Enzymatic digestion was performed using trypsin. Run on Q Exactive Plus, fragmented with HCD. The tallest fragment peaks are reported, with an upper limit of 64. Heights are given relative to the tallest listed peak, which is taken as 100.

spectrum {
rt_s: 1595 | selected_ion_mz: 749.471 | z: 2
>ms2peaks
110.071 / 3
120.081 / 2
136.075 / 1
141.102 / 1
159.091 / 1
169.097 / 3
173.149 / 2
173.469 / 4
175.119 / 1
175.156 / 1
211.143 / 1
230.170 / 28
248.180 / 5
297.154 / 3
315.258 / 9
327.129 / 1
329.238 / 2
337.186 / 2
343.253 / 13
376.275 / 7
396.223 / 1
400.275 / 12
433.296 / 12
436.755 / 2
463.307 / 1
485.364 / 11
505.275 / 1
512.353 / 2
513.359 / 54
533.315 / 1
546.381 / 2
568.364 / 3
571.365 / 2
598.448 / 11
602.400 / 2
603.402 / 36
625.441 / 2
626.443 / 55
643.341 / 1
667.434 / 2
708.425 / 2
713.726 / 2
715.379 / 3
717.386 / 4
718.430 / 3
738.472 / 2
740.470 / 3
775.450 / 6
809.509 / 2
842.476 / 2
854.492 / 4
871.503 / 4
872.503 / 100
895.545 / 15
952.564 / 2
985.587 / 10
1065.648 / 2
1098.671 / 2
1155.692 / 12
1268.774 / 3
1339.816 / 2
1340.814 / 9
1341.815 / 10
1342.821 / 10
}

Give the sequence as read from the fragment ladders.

Precursor neutral mass is 1496.927 Da (m/z 749.471, charge state 2+).

We read the y series from the C-terminus, starting from water plus a proton (19.018):
y1 376.275: +357.257 = K(+229.16)
y2 433.296: +57.021 = G
y3 546.381: +113.085 = L/I
y4 603.402: +57.021 = G
y5 718.430: +115.028 = D
y6 775.450: +57.020 = G
y7 872.503: +97.053 = P
y8 985.587: +113.084 = L/I
y9 1098.671: +113.084 = L/I
y10 1155.692: +57.021 = G
The whole peptide (MH+) lies 342.24 above the last y ion, matching L/I with the terminal +229.16

Stepping through the b ions from the N-terminus, beginning from a proton (1.007):
b1 343.253: +342.246 = L/I with the terminal +229.16
b2 400.275: +57.022 = G
b3 513.359: +113.084 = L/I
b4 626.443: +113.084 = L/I
b(n) 895.545: +269.102 = an open gap
b(n) 952.564: +57.019 = G
b(n) 1065.648: +113.084 = L/I
Gap between the last b ion and the whole peptide (MH+, less water): 414.28 = a gap, perhaps G + K(+229.16)

The peptide comes out as (+229.16)-IGLIPGDGIGK(+229.16), calculated mass 1496.933 Da. Telling L from I takes more than these masses.

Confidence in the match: 0.99
Fragment ions: 211.14 [int(IP)], 230.17 [intact tag], 315.26 [a1], 327.13 [int(PGDG)], 343.25 [b1], 376.28 [y1], 400.28 [b2], 433.30 [y2], 436.76 [y7++], 485.36 [a3], 513.36 [b3], 546.38 [y3], 598.45 [a4], 603.40 [y4], 626.44 [b4], 718.43 [y5], 740.47 [prec-H2O++], 775.45 [y6], 854.49 [y7-H2O], 872.50 [y7], 895.55 [b7], 952.56 [b8], 985.59 [y8], 1065.65 [b9], 1098.67 [y9], 1155.69 [y10]